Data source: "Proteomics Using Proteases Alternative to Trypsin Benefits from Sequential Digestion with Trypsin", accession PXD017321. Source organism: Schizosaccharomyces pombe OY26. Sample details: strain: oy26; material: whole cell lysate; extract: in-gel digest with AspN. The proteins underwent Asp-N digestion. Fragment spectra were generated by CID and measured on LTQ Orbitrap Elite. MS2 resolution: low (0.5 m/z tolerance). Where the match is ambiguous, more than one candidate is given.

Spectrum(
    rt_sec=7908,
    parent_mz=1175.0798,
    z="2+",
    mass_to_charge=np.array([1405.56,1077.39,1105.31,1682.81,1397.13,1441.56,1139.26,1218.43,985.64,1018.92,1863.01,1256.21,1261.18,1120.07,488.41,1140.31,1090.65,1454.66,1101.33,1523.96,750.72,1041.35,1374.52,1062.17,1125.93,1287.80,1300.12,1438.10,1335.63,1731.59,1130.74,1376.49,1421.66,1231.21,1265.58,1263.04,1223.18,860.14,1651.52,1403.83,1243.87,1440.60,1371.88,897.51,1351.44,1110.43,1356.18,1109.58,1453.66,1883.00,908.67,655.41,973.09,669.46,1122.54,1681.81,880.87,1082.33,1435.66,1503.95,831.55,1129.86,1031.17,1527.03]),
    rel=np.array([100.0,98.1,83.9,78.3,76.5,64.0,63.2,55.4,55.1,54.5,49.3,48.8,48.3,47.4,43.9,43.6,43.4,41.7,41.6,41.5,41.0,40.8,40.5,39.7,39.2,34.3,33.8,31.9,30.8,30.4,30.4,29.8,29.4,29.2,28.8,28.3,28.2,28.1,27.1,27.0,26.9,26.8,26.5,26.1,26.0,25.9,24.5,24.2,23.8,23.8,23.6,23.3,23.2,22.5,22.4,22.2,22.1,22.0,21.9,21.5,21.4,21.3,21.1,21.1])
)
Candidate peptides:
* DLC(cam)VPIETPVSEIDISLTAYN (55%)
* PSIHGGSGGRGVSVSSARFVSSSSS (10%)
Neutral mass: 2348.145 Da
Fragment matches under the best match: 488.41 b(4), 1421.66 y(13), 1403.83 y(13)-H2O, 1453.66 b(13), 1681.81 b(15), 1435.66 b(13)-H2O